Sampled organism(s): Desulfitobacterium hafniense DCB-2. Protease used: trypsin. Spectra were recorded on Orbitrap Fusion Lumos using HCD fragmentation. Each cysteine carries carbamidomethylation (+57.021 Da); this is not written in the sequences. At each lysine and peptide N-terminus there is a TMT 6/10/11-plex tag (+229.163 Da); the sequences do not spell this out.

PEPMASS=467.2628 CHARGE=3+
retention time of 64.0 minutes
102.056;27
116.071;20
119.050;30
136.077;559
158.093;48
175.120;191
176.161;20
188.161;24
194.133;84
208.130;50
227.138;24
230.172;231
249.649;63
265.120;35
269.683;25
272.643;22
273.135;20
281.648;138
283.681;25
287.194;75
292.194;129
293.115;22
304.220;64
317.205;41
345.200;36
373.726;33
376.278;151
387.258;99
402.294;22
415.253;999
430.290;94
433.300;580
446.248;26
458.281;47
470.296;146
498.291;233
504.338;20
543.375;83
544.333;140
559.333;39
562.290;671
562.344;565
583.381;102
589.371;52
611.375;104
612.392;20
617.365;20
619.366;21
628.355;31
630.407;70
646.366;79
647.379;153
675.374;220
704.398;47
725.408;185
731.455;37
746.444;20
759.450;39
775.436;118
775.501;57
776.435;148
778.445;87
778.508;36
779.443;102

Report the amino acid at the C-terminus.
Lysine (K)

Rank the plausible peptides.
GQM[Oxidation]LYEGK (99%)

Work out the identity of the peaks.
immonium E (102.056); immonium Y (136.077); intact tag (230.172); int. YE-CO (265.120); b1 (287.194); int. YE (293.115); y1 (376.278); a2 (387.258); b2 (415.253); y2 (433.300); b3-CH4SO (498.291); y3-H2O (544.333); b3 (562.290); y3 (562.344); b4-CH4SO (611.375); a4 (647.379); b4 (675.374); y4 (725.408)

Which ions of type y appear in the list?
y1, y2, y3 and y4.

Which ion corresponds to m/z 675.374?
The signal at m/z 675.374 is annotated b4: the first 4 residues (GQML), charge 1+.